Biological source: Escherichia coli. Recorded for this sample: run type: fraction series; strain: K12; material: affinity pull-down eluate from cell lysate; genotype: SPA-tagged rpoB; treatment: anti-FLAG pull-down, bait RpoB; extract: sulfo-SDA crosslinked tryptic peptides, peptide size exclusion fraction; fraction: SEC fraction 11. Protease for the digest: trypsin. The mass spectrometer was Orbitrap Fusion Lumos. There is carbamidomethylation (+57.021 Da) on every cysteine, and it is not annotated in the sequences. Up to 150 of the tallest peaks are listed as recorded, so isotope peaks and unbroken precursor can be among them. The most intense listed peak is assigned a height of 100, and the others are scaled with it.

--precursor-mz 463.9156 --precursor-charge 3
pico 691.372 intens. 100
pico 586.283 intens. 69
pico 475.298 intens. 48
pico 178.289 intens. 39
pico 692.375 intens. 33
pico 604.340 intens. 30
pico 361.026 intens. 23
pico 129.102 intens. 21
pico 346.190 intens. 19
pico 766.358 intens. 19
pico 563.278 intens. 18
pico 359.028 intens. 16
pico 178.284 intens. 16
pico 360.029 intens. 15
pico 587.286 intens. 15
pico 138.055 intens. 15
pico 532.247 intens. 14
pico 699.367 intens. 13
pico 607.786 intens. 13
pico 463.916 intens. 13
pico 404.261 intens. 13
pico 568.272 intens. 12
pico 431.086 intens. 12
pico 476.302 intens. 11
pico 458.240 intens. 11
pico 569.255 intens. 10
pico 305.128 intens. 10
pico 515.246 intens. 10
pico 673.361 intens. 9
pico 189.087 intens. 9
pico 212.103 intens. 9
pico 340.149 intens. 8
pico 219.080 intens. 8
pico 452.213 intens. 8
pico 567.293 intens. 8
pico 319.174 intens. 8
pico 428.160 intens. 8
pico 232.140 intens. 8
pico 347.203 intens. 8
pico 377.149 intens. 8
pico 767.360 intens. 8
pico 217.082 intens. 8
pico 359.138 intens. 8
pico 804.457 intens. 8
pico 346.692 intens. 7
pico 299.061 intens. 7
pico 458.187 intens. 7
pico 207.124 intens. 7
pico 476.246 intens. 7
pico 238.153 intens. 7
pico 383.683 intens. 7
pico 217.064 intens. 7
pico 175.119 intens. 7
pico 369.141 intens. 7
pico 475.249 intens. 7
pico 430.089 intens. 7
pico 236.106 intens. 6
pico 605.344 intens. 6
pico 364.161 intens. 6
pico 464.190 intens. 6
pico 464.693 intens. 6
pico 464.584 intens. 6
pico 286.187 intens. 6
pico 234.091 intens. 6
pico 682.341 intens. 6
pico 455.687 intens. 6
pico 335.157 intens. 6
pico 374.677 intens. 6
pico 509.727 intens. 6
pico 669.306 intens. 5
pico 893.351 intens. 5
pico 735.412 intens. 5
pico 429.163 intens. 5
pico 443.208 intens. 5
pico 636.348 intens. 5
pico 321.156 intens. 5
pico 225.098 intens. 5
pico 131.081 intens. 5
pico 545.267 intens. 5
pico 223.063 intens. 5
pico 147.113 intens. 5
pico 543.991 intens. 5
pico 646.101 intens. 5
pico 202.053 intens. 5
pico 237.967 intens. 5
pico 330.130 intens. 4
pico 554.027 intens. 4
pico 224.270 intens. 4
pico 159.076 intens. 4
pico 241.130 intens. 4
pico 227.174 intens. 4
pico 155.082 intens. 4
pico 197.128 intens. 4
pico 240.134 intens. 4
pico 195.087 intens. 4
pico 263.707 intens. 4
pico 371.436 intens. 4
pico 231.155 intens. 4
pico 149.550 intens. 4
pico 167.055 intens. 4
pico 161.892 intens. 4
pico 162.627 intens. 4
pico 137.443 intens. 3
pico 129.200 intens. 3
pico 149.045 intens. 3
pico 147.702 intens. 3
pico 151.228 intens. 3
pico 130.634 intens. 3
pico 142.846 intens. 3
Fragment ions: 147.113 (y1); 404.261 (y3); 475.298 (y4); 238.153 (y4++); 604.340 (y5); 691.372 (y6); 346.190 (y6++); 804.457 (y7); 567.293 (y10++); 515.246 (b4); 586.283 (b5); 699.367 (b6); 129.102 (y1-H2O); 286.187 (y2-NH3); 673.361 (y6-H2O); 240.134 (b2-NH3); 568.272 (b5-H2O); 569.255 (b5-NH3); 682.341 (b6-NH3); 458.240 (parent-NH3+++); 463.916 (parent+++); 330.130 (internal-EEA); 458.187 (internal-QEEA); 346.692 (y6++ isotope); 476.302 (y4 isotope); 587.286 (b5 isotope); 605.344 (y5 isotope); 692.375 (y6 isotope)
Rank 1: KQEEAISEATRK
Confidence in the match: 99%
Alternatives: -
Modified residues: none | Theoretical neutral mass: 1388.7260 Da | Cleavages seen: 8 of 11 | Protein match: Murein hydrolase activator EnvC (envC, P37690) | Organism: Escherichia coli